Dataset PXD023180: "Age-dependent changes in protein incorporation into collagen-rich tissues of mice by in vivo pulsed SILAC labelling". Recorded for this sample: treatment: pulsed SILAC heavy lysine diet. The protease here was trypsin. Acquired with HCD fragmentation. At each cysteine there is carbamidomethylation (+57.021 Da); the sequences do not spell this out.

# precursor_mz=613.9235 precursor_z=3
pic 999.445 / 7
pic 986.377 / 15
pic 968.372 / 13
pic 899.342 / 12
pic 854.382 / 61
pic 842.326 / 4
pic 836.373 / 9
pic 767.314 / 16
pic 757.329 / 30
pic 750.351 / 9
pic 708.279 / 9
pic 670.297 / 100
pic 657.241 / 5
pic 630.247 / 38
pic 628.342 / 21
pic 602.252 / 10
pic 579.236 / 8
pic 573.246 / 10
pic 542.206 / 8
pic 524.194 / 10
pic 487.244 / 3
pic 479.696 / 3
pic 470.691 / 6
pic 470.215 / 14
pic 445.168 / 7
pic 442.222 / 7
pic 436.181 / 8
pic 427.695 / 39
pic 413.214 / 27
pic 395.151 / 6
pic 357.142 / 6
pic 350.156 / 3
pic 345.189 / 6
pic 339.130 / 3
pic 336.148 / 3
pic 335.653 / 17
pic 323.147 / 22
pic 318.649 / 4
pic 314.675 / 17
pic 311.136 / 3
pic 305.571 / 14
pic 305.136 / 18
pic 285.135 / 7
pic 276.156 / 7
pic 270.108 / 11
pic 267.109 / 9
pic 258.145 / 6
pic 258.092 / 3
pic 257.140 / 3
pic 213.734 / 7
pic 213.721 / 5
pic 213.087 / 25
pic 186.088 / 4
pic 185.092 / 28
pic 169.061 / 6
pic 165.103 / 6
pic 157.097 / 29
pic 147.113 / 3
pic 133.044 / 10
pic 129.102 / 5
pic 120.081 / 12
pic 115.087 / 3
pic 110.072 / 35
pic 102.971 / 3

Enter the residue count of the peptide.
16 residues long.

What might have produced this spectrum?
GQHFCPDGSPSPCHEK
Confidence: very high, 99%

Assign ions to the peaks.
670.30 -> y5 | 854.38 -> y7 | 427.70 -> y7²⁺ | 630.25 -> b5 | 110.07 -> imm H | 757.33 -> y6 | 157.10 -> int(SP-CO) | 185.09 -> int(SP) | 413.21 -> y3 | 213.09 -> int(PD) | 323.15 -> b3 | 305.14 -> b3-H2O | 335.65 -> y5²⁺ | 986.38 -> b9 | 470.22 -> b4 | 968.37 -> b9-H2O | 120.08 -> imm F | 899.34 -> b8 | 270.11 -> int(PDG) | 602.25 -> a5 | 524.19 -> int(PCHE) | 573.25 -> y4 | 133.04 -> imm C(cam) | 836.37 -> y7-H2O | 267.11 -> int(HE) | 708.28 -> int(PSPCHE) | 579.24 -> int(PSPCH) | 442.22 -> a4 | 445.17 -> int(HFC) | 285.14 -> int(HF) | 276.16 -> y2 | 357.14 -> int(PDGS) | 169.06 -> b2-NH3 | 258.15 -> y2-H2O | 395.15 -> int(PCH) | 129.10 -> y1-H2O | 842.33 -> b7 | 186.09 -> b2 | 147.11 -> y1 | 257.14 -> int(HF-CO) | 258.09 -> int(CP)

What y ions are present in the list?
y1, y2, y3, y4, y5, y6 and y7.

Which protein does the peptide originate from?
Cartilage oligomeric matrix protein (Comp, Q9R0G6), residues 223 to 238 (not unique: other genes encoding it, 1).